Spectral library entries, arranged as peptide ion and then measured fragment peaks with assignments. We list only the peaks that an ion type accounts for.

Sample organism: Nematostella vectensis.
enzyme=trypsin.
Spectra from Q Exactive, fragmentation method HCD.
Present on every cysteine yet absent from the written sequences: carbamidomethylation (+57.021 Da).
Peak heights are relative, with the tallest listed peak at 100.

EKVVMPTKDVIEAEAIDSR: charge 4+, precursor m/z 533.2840
157.1334 11 int AI-CO
158.0929 6 y1-NH3
173.0921 5 int EA-CO
175.1190 14 y1
183.0758 4 int EA-H2O
185.1284 12 int AI
201.0865 11 int EA
240.1348 14 b2-H2O
245.1249 6 y2-NH3
245.6337 6 y4^2
258.1451 8 b2
262.1509 100 y2
327.2020 5 int PTK
339.2025 6 b3-H2O
357.2119 13 b3
360.1515 3 y3-NH3
377.1775 55 y3
438.2705 7 b4-H2O
442.2312 6 int PTKD
456.2792 8 b4
490.2625 37 y4
555.3033 6 b10-H2O^2
561.2983 52 y5
569.3113 13 b5-H2O
587.3220 13 b5
654.3840 10 int PTKDVI
672.3347 10 y6-H2O
685.3721 5 b12^2
690.3378 16 y6
720.8956 4 b13^2
761.3752 9 y7
785.4189 8 b7
812.4203 8 b15-NH3^2
How sure: 99%

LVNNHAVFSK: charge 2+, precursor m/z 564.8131
84.0814 42 imm(K-NH3)
86.0970 100 imm(L/I)
110.0715 18 imm(H)
120.0812 10 imm(F)
129.1024 66 y1-H2O
130.0864 20 y1-NH3
147.1129 32 y1
185.1650 76 a2
209.1043 5 int HA
213.1595 20 b2
216.1333 8 y2-H2O
234.1450 28 y2
344.6929 6 y6^2
381.2139 20 y3
437.1912 5 int NNHA
450.2216 9 y8-NH3^2
458.7354 25 y8^2
480.2823 8 y4
508.2691 21 y9^2
551.3169 14 y5
649.3484 8 b6
688.3799 9 y6
748.4103 10 b7
802.4202 5 y7
895.4768 4 b8
916.4625 22 y8
How sure: 99%

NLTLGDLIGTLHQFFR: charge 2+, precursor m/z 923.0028
175.1187 10 y1
187.1437 6 int LT-CO
200.1392 31 a2
211.1073 7 b2-NH3
215.1399 8 int LT
228.1340 43 b2
286.1383 9 int LGD
311.1710 45 b3-H2O
322.1857 6 y2
329.1809 22 b3
387.1873 10 int TLGD
399.2226 3 int LGDL
424.2560 15 b4-H2O
469.2556 10 y3
482.2590 6 b5-NH3
559.8066 5 y9^2
596.3058 3 b6-H2O
597.3121 17 y4
614.3146 9 b6
616.3493 3 y10^2
699.4074 2 a7
702.3738 8 y12^2
709.3848 8 b7-H2O
710.3748 6 b7-NH3
727.3943 10 b7
734.3738 25 y5
758.9160 9 y13^2
800.4364 3 y14-H2O^2
809.4382 18 y14^2
823.4578 2 b8-NH3
840.4837 2 b8
847.4553 12 y6
865.9835 2 y15^2
913.9919 6 precursor-H2O^2
948.5062 14 y7
1005.5245 100 y8
1100.6039 2 y9-H2O
1118.6069 42 y9
1231.6941 24 y10
1248.6898 4 b12
1346.7212 15 y11
1386.7051 2 y12-NH3
1403.7406 59 y12
1516.8248 24 y13
1617.8688 16 y14
How sure: 99%

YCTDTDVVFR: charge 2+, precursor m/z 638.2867
120.0810 49 imm(F)
136.0758 100 imm(Y)
175.1192 38 y1
324.1008 24 b2
421.2531 10 y3
467.7330 13 y8-H2O^2
520.3244 16 y4
635.3507 10 y5
736.3974 23 y6
851.4245 20 y7
952.4713 59 y8
How sure: 99%

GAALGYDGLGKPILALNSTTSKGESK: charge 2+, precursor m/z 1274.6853
186.1236 14 int GK
200.1031 16 b3
234.1451 6 y2
285.1920 6 a4
313.1870 6 b4
342.2148 5 a5
370.2084 6 b5
420.2090 24 y4
449.2052 7 int LGYD
505.2766 6 a6
533.2747 6 b6
548.3036 12 y5
630.2925 5 b7-H2O
635.3354 14 y6
648.2975 13 b7
687.3085 8 b8-H2O
705.3195 9 b8
736.3838 9 y7
790.4060 8 a9
800.3926 12 b9-H2O
818.4003 15 b9
837.4296 11 y8
857.4084 7 b10-H2O
875.4261 8 b10
924.4640 13 y9
951.0367 33 y19^2
985.5181 5 b11-H2O
1003.5150 17 b11
1038.5031 17 y10
1090.0903 5 y21^2
1118.5956 9 y22^2
1151.5864 15 y11
1158.1128 15 b24^2
1175.1309 6 y23^2
1201.6401 5 b25^2
1210.6481 17 y24^2
1213.6567 8 b13
1222.6268 20 y12
1265.6910 34 precursor-H2O^2
1266.1764 58 precursor-NH3^2
1326.7347 7 b14
1335.7117 17 y13
1397.7806 8 b15
1510.8567 7 b16
1527.8427 8 y15-H2O
1545.8462 100 y15
1673.9326 8 y16
1730.9595 22 y17
1901.0715 17 y19
How sure: 99%